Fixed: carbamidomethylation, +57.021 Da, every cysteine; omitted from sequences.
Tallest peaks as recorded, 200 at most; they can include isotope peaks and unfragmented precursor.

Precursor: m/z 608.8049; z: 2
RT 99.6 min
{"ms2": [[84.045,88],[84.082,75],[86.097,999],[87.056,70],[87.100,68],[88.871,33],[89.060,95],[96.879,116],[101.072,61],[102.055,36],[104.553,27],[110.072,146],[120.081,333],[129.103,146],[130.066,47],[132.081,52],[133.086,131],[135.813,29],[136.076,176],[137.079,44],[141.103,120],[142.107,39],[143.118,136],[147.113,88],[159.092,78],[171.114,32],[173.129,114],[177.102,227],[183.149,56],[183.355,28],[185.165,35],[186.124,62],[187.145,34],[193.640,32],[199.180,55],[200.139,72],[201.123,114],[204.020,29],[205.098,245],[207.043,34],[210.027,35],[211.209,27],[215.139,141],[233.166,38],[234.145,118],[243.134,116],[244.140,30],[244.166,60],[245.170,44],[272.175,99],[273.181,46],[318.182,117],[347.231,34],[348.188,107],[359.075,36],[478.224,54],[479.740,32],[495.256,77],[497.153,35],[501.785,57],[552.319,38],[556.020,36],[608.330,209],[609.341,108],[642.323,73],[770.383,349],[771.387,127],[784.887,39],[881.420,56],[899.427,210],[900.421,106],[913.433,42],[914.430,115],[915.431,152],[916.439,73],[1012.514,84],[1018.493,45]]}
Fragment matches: 147.113: y1 +K, 234.145: y2 +S, 348.188: y3 +N, 495.256: y4 +F, 642.323: y5 +F, 770.383: y7 +GA, 899.427: y8 +E, 1012.514: y9 +L, 205.098: b2 +GF, 318.182: b3 +L, 129.103: y1-H2O, 478.224: y4-NH3, 881.420: y8-H2O, 177.102: a2, 215.139: internal LE-CO, 243.134: internal LE, 84.045: imm(E-H2O), 84.082: imm(K-NH3), 86.097: imm(L/I), 87.056: imm(N), 102.055: imm(E), 120.081: imm(F), 87.100: imm(L/I) 13C, 244.140: internal LE 13C, 771.387: y7 13C
Rank 1: GFLEGAFFNSK
Estimated probability: 99%
Modifications: none
Molecular formula: C58H81N13O16
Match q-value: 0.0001

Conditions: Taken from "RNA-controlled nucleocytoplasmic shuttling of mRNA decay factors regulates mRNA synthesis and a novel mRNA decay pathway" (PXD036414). The sample was sourced from Saccharomyces cerevisiae. Recorded for this sample: treatment: anti-FLAG pull-down (bait Xrn1-FLAG); extract: SDS-PAGE in-gel tryptic digest. The peptides come from proteins digested with trypsin. Fragmentation by HCD; spectra measured on Q Exactive.